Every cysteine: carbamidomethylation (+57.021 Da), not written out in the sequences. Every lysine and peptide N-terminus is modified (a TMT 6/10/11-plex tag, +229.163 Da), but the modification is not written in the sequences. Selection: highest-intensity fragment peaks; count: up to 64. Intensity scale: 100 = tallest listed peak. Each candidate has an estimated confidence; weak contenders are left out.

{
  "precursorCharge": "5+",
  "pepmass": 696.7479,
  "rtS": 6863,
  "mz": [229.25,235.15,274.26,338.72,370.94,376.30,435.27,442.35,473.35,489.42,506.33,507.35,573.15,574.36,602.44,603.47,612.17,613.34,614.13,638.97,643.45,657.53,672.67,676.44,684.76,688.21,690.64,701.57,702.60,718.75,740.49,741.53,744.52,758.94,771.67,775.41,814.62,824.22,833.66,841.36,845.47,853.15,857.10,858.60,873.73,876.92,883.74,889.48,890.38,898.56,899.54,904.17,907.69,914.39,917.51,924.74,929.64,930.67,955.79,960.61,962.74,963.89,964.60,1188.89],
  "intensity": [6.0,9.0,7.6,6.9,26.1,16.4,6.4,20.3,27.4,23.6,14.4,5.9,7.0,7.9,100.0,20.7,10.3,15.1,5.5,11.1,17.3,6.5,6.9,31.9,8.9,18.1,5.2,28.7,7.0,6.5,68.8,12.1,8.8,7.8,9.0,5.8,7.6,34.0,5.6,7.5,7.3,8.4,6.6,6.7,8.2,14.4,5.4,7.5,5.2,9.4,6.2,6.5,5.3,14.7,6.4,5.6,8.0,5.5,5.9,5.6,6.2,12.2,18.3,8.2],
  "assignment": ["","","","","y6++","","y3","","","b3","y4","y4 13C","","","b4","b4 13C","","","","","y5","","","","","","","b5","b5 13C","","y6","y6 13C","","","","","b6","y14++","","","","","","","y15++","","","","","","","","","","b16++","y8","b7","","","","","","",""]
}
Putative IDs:
1. TTGIVLDSGDGVTHNVPIYEGYALPHAIM[Oxidation]R with a calcium ion in place of two protons (+37.947 Da); the site is not settled 0.90
Observed mass: 3478.703 Da

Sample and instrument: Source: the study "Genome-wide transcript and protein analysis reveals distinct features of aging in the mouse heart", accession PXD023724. Organism(s): Mus musculus. Digested with trypsin. Acquisition details: instrument Orbitrap Fusion, fragmentation CID. Fragment masses are of low resolution, good to about 0.5 m/z.